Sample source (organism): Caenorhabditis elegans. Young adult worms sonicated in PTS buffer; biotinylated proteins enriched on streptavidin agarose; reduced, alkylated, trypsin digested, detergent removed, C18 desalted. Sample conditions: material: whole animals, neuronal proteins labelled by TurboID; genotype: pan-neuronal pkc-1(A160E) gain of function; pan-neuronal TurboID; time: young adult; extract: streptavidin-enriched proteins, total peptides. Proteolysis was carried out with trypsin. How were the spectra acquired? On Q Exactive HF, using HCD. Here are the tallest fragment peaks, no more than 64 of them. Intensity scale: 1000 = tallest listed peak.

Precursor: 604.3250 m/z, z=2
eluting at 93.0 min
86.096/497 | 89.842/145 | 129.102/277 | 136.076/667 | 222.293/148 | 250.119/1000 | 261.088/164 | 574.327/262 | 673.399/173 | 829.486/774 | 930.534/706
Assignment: NYTGVVNALTR [highly likely]
Calculated monoisotopic mass: 1206.6357 Da | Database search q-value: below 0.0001 | Protein: Mitochondrial 2-oxoglutarate/malate carrier protein (misc-1, P90992) | Residues: 146-156 | Taxon: Caenorhabditis elegans | Neutral mass: 1206.635 Da | Stretches of unproven order: N1-Y2, G4-V5, N7-R11
Fragment assignments:
- a2, 250.119
- y8, 829.486
- y9, 930.534
- imm Y, 136.076
- imm L/I, 86.096
- y5, 574.327
- y6, 673.399
- b2-NH3, 261.088